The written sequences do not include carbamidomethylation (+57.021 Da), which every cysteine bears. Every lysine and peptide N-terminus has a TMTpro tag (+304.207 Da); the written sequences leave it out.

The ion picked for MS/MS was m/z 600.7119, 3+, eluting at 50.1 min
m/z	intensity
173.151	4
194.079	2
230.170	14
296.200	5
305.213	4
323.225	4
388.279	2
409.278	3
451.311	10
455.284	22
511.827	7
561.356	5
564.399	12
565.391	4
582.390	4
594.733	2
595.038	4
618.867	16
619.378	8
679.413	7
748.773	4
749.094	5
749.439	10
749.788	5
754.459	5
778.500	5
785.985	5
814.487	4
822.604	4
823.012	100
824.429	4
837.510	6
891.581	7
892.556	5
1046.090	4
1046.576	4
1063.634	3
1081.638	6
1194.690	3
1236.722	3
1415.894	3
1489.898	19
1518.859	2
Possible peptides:
#1 KGDIVDIK [0.99]
Modified residues: only the fixed ones
Error: -11.1 ppm
Intensity explained: 31%
Backbone bonds with an ion: 6 of 7
Ion assignments:
m/z 305.213: cleaved tag
m/z 451.311: y1
m/z 455.284: b3++
m/z 511.827: b4++
m/z 561.356: b5++
m/z 564.399: y2
m/z 595.038: precursor-NH3+++
m/z 618.867: b6++
m/z 679.413: y3
m/z 778.500: y4
m/z 891.581: y5
m/z 892.556: b3-NH3
m/z 1063.634: y7
m/z 1236.722: b6

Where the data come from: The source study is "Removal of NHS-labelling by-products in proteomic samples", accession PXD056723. Species in the dataset: Homo sapiens and Bos taurus. Sample details: strain: Expi293; material: cell line tryptic peptides; treatment: Tris quench. Digestion enzyme: trypsin. Measured on Orbitrap Ascend (HCD).